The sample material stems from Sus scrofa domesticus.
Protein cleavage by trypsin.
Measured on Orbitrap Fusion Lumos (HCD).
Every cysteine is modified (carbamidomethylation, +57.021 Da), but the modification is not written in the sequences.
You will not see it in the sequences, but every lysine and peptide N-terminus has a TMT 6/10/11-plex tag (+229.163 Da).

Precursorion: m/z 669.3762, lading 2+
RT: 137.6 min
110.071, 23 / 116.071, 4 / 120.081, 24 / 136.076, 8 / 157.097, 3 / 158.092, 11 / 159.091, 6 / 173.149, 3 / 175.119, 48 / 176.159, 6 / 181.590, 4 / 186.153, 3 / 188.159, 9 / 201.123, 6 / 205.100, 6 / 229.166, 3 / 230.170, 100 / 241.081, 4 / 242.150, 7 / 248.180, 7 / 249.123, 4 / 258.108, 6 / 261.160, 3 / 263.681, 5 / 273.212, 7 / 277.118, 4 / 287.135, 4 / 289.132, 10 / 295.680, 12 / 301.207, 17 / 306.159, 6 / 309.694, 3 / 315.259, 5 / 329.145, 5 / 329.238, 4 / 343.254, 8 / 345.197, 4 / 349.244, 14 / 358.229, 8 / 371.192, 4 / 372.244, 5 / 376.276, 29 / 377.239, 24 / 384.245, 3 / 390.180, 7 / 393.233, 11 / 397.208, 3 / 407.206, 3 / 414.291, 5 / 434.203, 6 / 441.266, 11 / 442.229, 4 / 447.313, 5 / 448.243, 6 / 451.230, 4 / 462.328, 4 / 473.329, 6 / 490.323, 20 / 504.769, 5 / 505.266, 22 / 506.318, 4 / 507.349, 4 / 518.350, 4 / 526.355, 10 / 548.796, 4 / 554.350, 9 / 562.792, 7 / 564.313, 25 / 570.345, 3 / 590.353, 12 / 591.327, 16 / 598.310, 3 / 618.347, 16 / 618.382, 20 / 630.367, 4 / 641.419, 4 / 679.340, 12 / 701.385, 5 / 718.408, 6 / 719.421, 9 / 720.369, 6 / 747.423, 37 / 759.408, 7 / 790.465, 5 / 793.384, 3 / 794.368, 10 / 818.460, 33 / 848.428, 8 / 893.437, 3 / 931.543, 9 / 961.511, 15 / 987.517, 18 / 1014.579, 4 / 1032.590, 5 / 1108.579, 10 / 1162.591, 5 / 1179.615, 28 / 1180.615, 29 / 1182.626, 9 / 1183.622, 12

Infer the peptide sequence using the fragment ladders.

Since the precursor at m/z 669.3762 has charge 2+, its neutral mass is 1336.738 Da.

The y series goes from the C-terminus, and its starting value is water plus a proton (19.018):
y1 175.119: +156.101 = R
y2 306.159: +131.040 = M
y3 407.206: +101.047 = T
y5 591.327: +184.121 = tentatively A + L/I, order unknown
y6 720.369: +129.042 = E
y7 848.428: +128.059 = Q
y8 961.511: +113.083 = L/I
Subtract the last y ion from the whole peptide (MH+): 376.23 = F with the terminal +229.16

Starting from a proton (1.007), the b series reads from the N-terminus:
b1 377.239: +376.232 = F with the terminal +229.16
b2 490.323: +113.084 = L/I
b3 618.382: +128.059 = Q
b4 747.423: +129.041 = E
b5 818.460: +71.037 = A
b6 931.543: +113.083 = L/I
b7 1032.590: +101.047 = T
How far from the last b ion to MH+ minus water? 287.14 = tentatively M + R, or T + W, order unknown

We match the spectrum to FLQEALTMR, calculated mass 1336.738 Da. The masses do not tell L from I, so that choice is not read from the ladders.

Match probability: 0.99
Identified fragments: 120.081 -> Imm-F, 158.092 -> y1-NH3, 175.119 -> y1, 230.170 -> tag ion, 289.132 -> y2-NH3, 306.159 -> y2, 329.145 -> internal QEA, 349.244 -> a1, 371.192 -> internal LQE, 377.239 -> b1, 390.180 -> y3-NH3, 407.206 -> y3, 442.229 -> internal LQEA, 462.328 -> a2, 490.323 -> b2, 591.327 -> y5, 618.382 -> b3, 720.369 -> y6, 747.423 -> b4, 790.465 -> a5, 818.460 -> b5, 848.428 -> y7, 931.543 -> b6, 961.511 -> y8, 1014.579 -> b7-H2O, 1032.590 -> b7